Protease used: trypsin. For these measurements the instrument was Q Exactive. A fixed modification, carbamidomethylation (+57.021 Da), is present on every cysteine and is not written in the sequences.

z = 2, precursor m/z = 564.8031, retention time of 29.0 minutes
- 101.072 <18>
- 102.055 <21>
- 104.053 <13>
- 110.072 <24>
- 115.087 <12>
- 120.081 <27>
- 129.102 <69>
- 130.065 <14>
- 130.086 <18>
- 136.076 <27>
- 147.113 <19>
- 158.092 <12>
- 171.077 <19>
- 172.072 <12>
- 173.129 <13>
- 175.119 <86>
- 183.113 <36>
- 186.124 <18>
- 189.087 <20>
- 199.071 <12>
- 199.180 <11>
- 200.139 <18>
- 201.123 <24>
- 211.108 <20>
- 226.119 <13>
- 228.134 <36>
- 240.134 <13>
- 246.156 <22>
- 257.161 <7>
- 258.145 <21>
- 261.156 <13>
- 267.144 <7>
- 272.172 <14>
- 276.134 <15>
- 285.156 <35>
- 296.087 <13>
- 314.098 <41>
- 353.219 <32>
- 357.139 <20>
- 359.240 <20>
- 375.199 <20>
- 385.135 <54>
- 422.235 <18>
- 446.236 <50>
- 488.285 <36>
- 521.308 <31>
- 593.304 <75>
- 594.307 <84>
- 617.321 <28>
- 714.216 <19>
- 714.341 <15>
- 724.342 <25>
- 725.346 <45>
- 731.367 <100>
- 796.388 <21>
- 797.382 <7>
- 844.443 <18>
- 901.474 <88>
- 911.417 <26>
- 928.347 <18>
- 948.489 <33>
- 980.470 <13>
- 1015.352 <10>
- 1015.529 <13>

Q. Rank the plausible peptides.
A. LNGLNEEIAR
Assignment confidence: confident

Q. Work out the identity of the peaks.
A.
Imm-E 102.055
y(1)-NH3+ 158.092
y(1)+ 175.119
a(2)+ 200.139
b(2)-NH3+ 211.108
b(2)+ 228.134
y(2)+ 246.156
a(3)+ 257.161
b(3)-H2O+ 267.144
b(3)+ 285.156
y(3)+ 359.240
y(4)+ 488.285
y(5)+ 617.321
y(6)-NH3+ 714.341
y(6)+ 731.367
y(8)+ 901.474
Likely also present: ESDAMFAAER/2 at m/z 563.74, with y(3)+ 375.199, y(4)+ 446.236, y(5)+ 593.304, y(6)+ 724.342